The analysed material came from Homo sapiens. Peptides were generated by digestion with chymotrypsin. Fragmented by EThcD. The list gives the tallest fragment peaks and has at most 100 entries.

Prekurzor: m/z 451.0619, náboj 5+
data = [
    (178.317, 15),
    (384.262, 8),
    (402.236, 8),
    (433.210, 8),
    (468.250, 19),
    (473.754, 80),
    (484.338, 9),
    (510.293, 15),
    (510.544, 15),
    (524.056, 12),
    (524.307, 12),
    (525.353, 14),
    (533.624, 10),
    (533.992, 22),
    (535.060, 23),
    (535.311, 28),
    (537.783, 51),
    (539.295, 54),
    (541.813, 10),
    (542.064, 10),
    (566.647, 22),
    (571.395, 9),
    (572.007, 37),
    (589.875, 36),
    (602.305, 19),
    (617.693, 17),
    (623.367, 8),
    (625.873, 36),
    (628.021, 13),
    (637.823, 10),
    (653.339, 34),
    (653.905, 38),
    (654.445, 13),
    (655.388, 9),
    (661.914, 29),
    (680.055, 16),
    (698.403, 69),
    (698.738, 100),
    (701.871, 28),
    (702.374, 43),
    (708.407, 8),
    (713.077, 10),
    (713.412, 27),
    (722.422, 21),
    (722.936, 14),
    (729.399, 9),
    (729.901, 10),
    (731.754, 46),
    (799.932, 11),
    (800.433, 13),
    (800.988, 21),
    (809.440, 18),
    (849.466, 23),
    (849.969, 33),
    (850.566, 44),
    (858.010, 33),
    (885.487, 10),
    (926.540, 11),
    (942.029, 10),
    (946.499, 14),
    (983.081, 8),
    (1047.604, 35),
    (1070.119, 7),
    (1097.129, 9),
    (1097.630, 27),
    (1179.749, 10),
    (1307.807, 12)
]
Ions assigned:
y5 571.395
y7++ 384.262
y12++ 661.914
z4 484.338
z6 654.445
z8 850.566
z10++ 525.353
z11++ 589.875
z12++ 653.905
z14+++ 533.992
z15+++ 572.007
z16+++ 617.693
z17+++ 655.388
z18+++ 698.403
c4 402.236
c5 539.295
c6 653.339
c7 809.440
c8 946.499
c8++ 473.754
c9++ 537.783
c10++ 602.305
c11++ 637.823
c12++ 701.871
c12+++ 468.250
c14++ 799.932
c14+++ 533.624
c15++ 849.466
c15+++ 566.647
c17+++ 628.021
c18+++ 680.055
c19+++ 713.077
z11+H 1179.749
z12+H 1307.807
z18+++ isotope 698.738
c12++ isotope 702.374
c14++ isotope 800.433
c15++ isotope 849.969
Top hit: AAEIHNRHQEAKVPVAIRVL - 0.99
Chemical formula: C99H167N33O27
Precursor mass error: +1.0 ppm
Matched intensity: 67%
Bonds covered: 18 of 19
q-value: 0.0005
From protein: Cadherin-11 (CDH11, P55287)